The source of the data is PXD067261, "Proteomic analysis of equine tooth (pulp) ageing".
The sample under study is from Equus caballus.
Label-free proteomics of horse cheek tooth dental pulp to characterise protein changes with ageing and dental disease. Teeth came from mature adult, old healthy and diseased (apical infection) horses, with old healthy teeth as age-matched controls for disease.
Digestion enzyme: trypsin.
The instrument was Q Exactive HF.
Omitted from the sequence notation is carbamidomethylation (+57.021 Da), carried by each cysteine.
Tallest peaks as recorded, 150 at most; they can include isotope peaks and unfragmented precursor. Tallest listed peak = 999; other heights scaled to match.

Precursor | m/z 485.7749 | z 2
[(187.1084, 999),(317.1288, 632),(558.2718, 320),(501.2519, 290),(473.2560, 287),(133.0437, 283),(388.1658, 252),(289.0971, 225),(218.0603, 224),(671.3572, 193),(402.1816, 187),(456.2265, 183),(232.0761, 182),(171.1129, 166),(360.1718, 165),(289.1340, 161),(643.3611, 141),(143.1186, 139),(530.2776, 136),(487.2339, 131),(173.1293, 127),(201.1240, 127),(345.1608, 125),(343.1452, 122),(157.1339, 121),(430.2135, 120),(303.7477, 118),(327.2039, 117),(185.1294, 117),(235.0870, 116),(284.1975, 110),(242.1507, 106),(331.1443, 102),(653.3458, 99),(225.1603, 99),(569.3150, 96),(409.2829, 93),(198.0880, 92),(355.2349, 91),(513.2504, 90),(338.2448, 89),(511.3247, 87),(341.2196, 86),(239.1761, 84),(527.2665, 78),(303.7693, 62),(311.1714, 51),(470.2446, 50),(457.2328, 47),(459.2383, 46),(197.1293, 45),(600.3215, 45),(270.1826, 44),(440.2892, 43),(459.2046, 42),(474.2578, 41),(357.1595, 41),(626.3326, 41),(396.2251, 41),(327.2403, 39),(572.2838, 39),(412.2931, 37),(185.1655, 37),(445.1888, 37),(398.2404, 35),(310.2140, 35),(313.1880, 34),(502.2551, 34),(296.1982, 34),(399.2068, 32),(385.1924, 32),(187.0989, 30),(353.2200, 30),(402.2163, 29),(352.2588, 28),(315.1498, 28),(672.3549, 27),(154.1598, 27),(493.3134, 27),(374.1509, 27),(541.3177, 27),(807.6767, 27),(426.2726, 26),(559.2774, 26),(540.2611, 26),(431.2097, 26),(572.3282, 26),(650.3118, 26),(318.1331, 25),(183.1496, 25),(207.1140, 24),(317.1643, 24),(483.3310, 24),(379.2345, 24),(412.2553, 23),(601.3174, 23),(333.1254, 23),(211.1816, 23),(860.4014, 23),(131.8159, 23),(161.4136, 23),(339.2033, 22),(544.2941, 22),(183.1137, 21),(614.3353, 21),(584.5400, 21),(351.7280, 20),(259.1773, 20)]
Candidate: LACGVIGIAP (secure)
Calculated monoisotopic mass: 969.5317 Da | Bond coverage: 7 of 9 | From protein: Superoxide dismutase [Cu-Zn] (SOD1, P00443) | Protein positions: 145-154 | Neutral mass: 969.535 Da | Order not fixed by the main ion series: L1-A2, A9-P10
Fragment ions:
187.1084 y2
185.1294 b2
345.1608 b3
402.1816 b4
501.2519 b5
614.3353 b6
671.3572 b7
339.2033 y4-H2O
653.3458 b7-H2O
157.1339 a2
317.1643 a3
473.2560 a5
643.3611 a7
242.1507 internal GIA
270.1826 internal GVI
284.1975 internal IGI
289.0971 internal ACG
317.1288 internal CGV
327.2039 internal GVIG
355.2349 internal IGIA
388.1658 internal ACGV
430.2135 internal CGVI
133.0437 imm. C(cam)
318.1331 internal CGV isotope
474.2578 a5 isotope
502.2551 b5 isotope
672.3549 b7 isotope